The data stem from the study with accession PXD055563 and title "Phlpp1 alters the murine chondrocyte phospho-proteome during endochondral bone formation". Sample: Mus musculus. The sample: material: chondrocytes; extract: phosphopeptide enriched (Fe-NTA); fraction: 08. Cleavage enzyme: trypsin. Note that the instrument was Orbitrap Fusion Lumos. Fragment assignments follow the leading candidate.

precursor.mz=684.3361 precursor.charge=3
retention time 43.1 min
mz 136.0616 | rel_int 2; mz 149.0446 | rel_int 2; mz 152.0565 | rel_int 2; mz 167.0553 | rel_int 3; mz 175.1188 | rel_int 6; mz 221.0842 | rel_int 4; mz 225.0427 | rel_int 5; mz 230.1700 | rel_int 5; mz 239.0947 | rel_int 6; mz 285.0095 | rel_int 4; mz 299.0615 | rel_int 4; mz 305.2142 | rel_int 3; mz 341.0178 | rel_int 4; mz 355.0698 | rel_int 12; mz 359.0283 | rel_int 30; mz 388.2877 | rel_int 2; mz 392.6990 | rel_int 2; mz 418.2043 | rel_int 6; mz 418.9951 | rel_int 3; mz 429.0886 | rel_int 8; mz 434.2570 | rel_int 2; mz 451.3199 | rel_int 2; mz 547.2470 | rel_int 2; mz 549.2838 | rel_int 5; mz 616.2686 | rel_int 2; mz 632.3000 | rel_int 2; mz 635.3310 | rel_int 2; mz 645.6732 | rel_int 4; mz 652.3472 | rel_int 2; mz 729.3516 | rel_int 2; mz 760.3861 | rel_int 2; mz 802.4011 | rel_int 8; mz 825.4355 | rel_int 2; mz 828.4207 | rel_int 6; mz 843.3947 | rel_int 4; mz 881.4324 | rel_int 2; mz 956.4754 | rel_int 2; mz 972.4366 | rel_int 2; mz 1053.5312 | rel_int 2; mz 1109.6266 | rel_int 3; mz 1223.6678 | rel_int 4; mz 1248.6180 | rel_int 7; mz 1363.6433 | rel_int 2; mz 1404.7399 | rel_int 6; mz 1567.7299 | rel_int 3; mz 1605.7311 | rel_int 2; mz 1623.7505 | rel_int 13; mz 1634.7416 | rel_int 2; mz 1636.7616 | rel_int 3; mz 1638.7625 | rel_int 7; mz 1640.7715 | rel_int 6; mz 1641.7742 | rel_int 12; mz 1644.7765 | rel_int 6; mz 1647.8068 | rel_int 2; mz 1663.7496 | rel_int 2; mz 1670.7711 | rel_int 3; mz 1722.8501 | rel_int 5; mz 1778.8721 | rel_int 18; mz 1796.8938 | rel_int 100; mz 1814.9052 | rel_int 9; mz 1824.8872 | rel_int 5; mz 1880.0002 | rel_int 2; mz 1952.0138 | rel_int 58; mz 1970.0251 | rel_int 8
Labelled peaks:
mz,ion
175.1188,y1
418.2043,y3
547.2470,y4
434.2570,b1
549.2838,b2
616.2686,y5-H3PO4
729.3516,y6-H3PO4
843.3947,y7-H3PO4
972.4366,y8-H3PO4
1404.7399,y9-H3PO4
760.3861,y10-H3PO4 2+
825.4355,b9-H3PO4 2+
305.2142,intact tag
Shortlist:
1. (tmtpro)-EDK(tmtpro)ENIS(ph)ENER | high, 90%
Mods: a TMTpro tag on the N-terminus, a TMTpro tag on K3 and phosphorylation on S7; Elemental formula: C69[13C]14H138N19[15N]4O34P; Bond coverage: 5 of 10; Source protein: PHD finger protein 20 (Phf20, Q8BLG0); Location: 219-229; Species: Mus musculus; Precursor neutral mass: 2049.986 Da; Residues whose order the peaks leave open: K3-S7, N9-E10